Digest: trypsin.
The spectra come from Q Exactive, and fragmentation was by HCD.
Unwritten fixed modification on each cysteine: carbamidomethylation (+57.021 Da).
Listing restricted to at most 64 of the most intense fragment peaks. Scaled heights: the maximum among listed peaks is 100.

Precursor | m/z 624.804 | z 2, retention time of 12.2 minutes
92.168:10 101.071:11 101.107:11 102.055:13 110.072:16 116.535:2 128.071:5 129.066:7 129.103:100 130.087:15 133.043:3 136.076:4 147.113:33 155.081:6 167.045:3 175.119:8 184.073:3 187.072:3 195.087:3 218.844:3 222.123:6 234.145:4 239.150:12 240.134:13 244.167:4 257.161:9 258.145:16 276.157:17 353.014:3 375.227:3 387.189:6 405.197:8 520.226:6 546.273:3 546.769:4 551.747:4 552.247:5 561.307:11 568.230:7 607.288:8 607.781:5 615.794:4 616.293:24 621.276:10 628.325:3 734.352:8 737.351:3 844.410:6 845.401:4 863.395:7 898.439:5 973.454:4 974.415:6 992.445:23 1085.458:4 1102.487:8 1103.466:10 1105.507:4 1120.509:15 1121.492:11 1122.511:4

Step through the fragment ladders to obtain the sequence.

With a charge of 2+, the precursor at m/z 624.804 amounts to 1247.593 Da as a neutral molecule.

The y series goes from the C-terminus, and its starting value is water plus a proton (19.018):
y1 147.113: +128.095 = K
y2 276.157: +129.044 = E
y3 405.197: +129.040 = E
y4 520.226: +115.029 = D
y5 621.276: +101.050 = T
y6 734.352: +113.076 = L/I
y7 863.395: +129.043 = E
y8 992.445: +129.050 = E
y9 1120.509: +128.064 = Q
Delta mass, final y ion to intact peptide (MH+): 128.09 = K

b ions read from the N-terminal end; the starting point is a proton (1.007):
b2 257.161: +256.154 = a mass that would fit K + Q
b? 628.325: +371.164 = unidentified residues
b? 844.410: +216.085 = a mass that would fit D + T, or E + S
b? 973.454: +129.044 = E
b? 1102.487: +129.033 = E
MH+ less water exceeds the last b ion by 128.10, corresponding to K

Match = KQEELTDEEK, mass (calc.) = 1247.588 Da. The steps do not tell L from I, so the letters chosen there are not shown by the ladders.

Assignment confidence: almost certain, 99%
Explained peaks: 147.113 is y1 | 276.157 is y2 | 405.197 is y3 | 520.226 is y4 | 621.276 is y5 | 734.352 is y6 | 863.395 is y7 | 992.445 is y8 | 1120.509 is y9 | 257.161 is b2 | 628.325 is b5 | 844.410 is b7 | 973.454 is b8 | 1102.487 is b9 | 551.747 is b9^2 | 129.103 is y1-18 | 130.087 is y1-17 | 258.145 is y2-18 | 387.189 is y3-18 | 845.401 is y7-18 | 974.415 is y8-18 | 1103.466 is y9-17 | 552.247 is y9-17^2 | 239.150 is b2-18 | 240.134 is b2-17 | 1085.458 is b9-17 | 101.107 is a1 | 615.794 is prec-18^2 | 616.293 is prec-17^2 | 101.071 is imm Q | 102.055 is imm E